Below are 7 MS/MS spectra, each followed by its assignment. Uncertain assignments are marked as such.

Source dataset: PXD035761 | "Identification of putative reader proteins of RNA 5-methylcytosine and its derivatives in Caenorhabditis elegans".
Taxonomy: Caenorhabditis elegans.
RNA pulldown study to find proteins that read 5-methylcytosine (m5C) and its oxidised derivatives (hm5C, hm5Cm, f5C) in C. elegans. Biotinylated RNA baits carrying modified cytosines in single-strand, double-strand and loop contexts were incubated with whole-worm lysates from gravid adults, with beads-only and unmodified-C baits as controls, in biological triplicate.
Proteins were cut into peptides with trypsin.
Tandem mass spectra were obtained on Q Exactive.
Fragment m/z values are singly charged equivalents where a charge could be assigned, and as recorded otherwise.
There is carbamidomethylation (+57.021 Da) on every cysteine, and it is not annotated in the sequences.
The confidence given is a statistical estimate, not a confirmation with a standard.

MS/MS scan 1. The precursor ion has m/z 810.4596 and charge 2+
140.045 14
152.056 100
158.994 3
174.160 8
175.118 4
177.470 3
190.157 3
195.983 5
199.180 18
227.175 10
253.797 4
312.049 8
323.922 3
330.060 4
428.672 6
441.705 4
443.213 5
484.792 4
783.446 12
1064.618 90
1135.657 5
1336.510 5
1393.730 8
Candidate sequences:
#1 IIEEAPAIIASSHIR | fairly high
Share of listed intensity explained: 47%
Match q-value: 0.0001
Peak labels: y10 1064.618 | a2 199.180 | y7 783.446 | b2 227.175 | y13 1393.730 | internal IEEA 443.213 | y11 1135.657 | y1 175.118

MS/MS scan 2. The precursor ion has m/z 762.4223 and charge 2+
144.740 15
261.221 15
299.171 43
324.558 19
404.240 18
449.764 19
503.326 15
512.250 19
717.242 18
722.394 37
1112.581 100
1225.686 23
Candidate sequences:
#1 NALIGAYVPFGVFR | low
Peak labels: y10 1112.581 | b3 299.171 | y6 722.394 | y11 1225.686

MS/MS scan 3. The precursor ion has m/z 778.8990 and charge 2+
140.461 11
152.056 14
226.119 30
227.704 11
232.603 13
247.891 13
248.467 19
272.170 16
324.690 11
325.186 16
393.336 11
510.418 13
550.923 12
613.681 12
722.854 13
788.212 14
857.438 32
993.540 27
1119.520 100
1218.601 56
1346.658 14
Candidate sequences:
#1 LPQVFDFQFYPR | fairly high
Share of listed intensity explained: 57%
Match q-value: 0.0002
Peak labels: y8 1119.520 | y9 1218.601 | y6 857.438 | internal PQ 226.119 | internal PQV 325.186 | y2 272.170 | y10 1346.658

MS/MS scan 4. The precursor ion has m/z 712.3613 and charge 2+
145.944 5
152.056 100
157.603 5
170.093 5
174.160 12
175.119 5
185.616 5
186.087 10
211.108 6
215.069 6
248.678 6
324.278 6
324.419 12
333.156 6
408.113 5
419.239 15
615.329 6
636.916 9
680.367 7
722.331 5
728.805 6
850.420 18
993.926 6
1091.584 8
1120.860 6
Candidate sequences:
#1 NAFQLGQM[Oxidation]VPFR | fairly high
Share of listed intensity explained: 19%
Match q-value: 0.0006
Peak labels: y7 850.420 | y3 419.239 | b2 186.087 | b3 333.156 | y1 175.119

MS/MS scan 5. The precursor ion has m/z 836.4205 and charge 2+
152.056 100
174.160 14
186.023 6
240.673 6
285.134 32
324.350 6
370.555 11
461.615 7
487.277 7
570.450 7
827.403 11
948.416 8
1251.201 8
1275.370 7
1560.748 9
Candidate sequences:
#1 FHTEALQGLLADDNK | low
Peak labels: b2 285.134 | b7 827.403

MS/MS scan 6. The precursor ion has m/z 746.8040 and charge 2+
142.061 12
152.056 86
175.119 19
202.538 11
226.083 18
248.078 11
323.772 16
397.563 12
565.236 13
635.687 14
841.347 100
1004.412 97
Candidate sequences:
#1 ASNSEYFEETCR | fairly high
Share of listed intensity explained: 56%
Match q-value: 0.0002
Peak labels: y6 841.347 | y7 1004.412 | y1 175.119 | y4 565.236

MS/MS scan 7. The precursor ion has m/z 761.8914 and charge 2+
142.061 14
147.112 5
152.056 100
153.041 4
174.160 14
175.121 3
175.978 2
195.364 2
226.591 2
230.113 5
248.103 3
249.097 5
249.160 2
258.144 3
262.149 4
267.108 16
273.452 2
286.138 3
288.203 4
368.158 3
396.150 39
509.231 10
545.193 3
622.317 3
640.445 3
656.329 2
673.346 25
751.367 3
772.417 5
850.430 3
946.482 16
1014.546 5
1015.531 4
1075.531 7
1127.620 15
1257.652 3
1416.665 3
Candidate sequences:
#1 [Acetyl]-SHEILEVPVNSEK | high
Share of listed intensity explained: 41%
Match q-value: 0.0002
Peak labels: b3 396.150 | y6 673.346 | b2 267.108 | y10 1127.620 | b4 509.231 | y9 1014.546 | y1 147.112 | b2-H2O 249.097 | y7 772.417 | b5 622.317 | b6 751.367 | a3 368.158 | b7 850.430 | y2-H2O 258.144 | y6-NH3 656.329